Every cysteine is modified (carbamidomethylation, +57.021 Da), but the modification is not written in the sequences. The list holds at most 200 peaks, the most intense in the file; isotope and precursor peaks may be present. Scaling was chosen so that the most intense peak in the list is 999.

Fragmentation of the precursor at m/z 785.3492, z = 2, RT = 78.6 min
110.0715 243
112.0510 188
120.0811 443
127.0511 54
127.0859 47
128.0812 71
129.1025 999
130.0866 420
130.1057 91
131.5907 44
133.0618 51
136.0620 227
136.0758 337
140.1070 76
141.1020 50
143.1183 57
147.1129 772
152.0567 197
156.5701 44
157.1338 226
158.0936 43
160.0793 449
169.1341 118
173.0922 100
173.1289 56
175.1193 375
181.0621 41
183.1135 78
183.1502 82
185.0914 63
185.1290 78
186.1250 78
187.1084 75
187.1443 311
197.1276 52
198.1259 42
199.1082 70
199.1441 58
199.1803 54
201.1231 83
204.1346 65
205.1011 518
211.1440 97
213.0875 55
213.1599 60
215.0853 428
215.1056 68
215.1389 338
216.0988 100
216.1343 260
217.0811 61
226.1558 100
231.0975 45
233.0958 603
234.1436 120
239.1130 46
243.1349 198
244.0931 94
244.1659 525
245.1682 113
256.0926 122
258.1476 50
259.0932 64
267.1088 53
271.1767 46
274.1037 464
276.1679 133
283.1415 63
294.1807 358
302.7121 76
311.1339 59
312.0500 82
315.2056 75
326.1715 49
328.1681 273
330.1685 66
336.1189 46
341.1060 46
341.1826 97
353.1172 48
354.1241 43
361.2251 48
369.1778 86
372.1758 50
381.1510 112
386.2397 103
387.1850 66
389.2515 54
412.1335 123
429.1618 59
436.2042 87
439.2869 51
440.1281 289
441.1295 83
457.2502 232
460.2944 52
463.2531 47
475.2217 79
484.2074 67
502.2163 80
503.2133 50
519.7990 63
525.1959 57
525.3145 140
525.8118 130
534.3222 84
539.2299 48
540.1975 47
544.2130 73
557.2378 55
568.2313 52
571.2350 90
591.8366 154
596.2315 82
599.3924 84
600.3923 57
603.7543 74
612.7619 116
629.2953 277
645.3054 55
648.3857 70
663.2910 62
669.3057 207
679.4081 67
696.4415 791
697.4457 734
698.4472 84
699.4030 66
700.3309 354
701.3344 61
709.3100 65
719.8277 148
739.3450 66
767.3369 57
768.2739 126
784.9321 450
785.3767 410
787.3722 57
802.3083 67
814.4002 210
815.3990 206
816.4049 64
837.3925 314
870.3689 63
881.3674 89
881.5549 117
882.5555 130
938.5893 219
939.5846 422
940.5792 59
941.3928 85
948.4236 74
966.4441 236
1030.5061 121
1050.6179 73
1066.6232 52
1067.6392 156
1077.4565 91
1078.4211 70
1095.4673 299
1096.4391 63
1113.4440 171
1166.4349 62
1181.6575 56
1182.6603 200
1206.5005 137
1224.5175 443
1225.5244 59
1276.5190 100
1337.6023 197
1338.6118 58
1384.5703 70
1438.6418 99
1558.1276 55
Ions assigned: 147.1129 [y1] | 294.1807 [y2] | 457.2502 [y3] | 629.2953 [y5] | 700.3309 [y6] | 837.3925 [y7] | 966.4441 [y8] | 1095.4673 [y9] | 1224.5175 [y10] | 612.7619 [y10^2] | 1337.6023 [y11] | 669.3057 [y11^2] | 1438.6418 [y12] | 719.8277 [y12^2] | 233.0958 [b2] | 475.2217 [b4] | 870.3689 [b7] | 941.3928 [b8] | 1113.4440 [b10] | 557.2378 [b10^2] | 1276.5190 [b11] | 129.1025 [y1-H2O] | 130.0866 [y1-NH3] | 948.4236 [y8-H2O] | 1077.4565 [y9-H2O] | 539.2299 [y9-H2O^2] | 1206.5005 [y10-H2O] | 603.7543 [y10-H2O^2] | 215.0853 [b2-H2O] | 328.1681 [b3-H2O] | 205.1011 [a2] | 187.1443 [internal TI-CO] | 197.1276 [internal TI-H2O] | 215.1389 [internal TI] | 231.0975 [internal EE-CO] | 239.1130 [internal EH-CO] | 243.1349 [internal IE] | 244.0931 [internal AGD] | 259.0932 [internal EE] | 267.1088 [internal EH] | 336.1189 [internal GDY] | 372.1758 [internal IEE] | 381.1510 [internal HAGD] | 525.1959 [internal EEEH] | 110.0715 [imm. H] | 120.0811 [imm. F] | 136.0758 [imm. Y] | 130.1057 [y1-H2O iso1] | 701.3344 [y6 iso1] | 1225.5244 [y10 iso1] | 1338.6118 [y11 iso1]
What it could be:
1. MTIEEEHAGDYFK, probability 99%
PTMs: none
Molecular formula: C69H100N16O24S
Monoisotopic mass: 1568.6817 Da
Intensity explained: 43%
From protein: Pyruvate kinase (pyk-1, B7WNA0)
Protein's organism: Caenorhabditis elegans
Measured neutral mass: 1568.684 Da

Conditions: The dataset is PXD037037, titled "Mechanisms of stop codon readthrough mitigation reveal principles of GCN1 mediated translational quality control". The study's record names Caenorhabditis elegans and Homo sapiens. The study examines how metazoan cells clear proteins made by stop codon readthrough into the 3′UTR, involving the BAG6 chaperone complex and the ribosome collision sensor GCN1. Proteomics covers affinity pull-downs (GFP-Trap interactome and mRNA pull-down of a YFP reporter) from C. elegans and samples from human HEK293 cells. The proteins were cleaved with trypsin. Instrument used: Q Exactive HF. Fragmentation used: HCD.